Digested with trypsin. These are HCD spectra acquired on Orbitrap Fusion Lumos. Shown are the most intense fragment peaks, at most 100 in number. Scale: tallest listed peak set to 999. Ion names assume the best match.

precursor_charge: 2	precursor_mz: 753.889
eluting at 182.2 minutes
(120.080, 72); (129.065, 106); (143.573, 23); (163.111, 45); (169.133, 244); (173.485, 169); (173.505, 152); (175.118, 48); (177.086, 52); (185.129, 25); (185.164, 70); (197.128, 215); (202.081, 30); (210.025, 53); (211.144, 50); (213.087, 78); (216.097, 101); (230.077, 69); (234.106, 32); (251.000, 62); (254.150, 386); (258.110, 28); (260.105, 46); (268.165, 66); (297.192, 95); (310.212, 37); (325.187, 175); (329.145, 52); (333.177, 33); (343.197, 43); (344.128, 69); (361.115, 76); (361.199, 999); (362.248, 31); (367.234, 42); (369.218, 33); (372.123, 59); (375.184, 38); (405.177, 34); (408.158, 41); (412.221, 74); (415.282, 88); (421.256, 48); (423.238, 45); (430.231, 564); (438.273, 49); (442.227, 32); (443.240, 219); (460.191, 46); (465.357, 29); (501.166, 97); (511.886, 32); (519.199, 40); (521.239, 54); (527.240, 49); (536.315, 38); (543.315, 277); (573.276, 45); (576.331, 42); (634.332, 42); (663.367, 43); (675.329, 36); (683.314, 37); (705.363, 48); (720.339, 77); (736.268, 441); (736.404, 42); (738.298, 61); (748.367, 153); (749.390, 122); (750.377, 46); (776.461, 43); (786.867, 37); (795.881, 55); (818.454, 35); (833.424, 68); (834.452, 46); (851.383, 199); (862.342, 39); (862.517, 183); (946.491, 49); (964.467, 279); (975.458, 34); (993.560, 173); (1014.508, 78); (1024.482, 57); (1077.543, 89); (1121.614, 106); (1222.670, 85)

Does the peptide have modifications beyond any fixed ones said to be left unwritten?
The answer is no.

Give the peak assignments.
y(2) +AS (177.086); y(3) +G (234.106); y(4) +V (333.177); y(5) +P (430.231); y(6) +L (543.315); b(2) +LA (185.129); b(5) +MQE (573.276); b(6) +F (720.339); b(7) +M (851.383); b(8) +I (964.467); b(9) +L (1077.543); y(3)-H2O (216.097); y(5)-H2O (412.221); int(PVG) (254.150); int(LPV) (310.212); int(PVGA) (325.187); int(LPVG) (367.234); int(QEF) (405.177); int(EFM) (408.158); int(AMQE) (460.191); immonium F (120.080)

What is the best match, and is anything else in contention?
LAMQEFMILPVGAS [very strong, 99%]

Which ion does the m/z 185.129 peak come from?
At m/z 185.129: b(2), corresponding to the first 2 residues (LA), charge 1+.

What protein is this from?
Alpha-enolase (Eno1, P17182), residues 163 to 176; it is shared, with other genes numbering 2.

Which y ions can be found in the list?
y2, y3, y4, y5 and y6.

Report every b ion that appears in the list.
b2, b5, b6, b7, b8 and b9.